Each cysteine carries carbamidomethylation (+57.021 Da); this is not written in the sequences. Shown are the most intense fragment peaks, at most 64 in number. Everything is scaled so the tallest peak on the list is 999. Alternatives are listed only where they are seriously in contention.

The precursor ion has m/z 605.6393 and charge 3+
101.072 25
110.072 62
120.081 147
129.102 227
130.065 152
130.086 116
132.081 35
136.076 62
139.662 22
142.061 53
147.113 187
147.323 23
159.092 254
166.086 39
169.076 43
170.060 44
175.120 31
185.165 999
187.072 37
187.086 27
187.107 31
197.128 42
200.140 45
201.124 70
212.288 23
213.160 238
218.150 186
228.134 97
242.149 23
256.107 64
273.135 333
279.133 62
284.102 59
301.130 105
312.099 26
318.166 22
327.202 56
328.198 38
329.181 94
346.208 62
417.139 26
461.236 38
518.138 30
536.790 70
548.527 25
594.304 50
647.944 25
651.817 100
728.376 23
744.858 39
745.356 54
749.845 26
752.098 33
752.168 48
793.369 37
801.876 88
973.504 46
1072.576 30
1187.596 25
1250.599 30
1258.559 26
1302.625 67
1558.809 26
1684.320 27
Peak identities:
mz,ion
147.113,y1
218.150,y2
346.208,y3
461.236,y4
973.504,y8
1072.576,y9
536.790,y9^2+
1187.596,y10
594.304,y10^2+
1302.625,y11
651.817,y11^2+
744.858,y12^2+
801.876,y13^2+
213.160,b2
327.202,b3
129.102,y1-18
130.086,y1-17
200.140,y2-18
201.124,y2-17
328.198,y3-18
329.181,y3-17
793.369,y13-17^2+
185.165,a2
228.134,int(IN)
273.135,int(NW-28)
301.130,int(NW)
417.139,int(WDD)
101.072,Imm-Q
159.092,Imm-W
745.356,y12^2+ 13C
Candidate sequences:
1. VINWDDVENRLDQAK [99%]
Molecular formula: C78H123N23O27; Precursor mass error: +0.1 ppm; Intensity explained: 72%; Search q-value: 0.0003; Stretches of unproven order: V1-I2, E8-L11

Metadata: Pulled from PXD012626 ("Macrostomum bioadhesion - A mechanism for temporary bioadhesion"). Source organism: Macrostomum lignano. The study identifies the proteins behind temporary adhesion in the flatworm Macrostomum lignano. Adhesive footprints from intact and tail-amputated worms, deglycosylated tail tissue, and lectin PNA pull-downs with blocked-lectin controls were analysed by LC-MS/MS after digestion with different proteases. Experimental condition: strain: DV1. Proteins were subjected to digestion with trypsin. Spectra were recorded on Q Exactive using HCD fragmentation.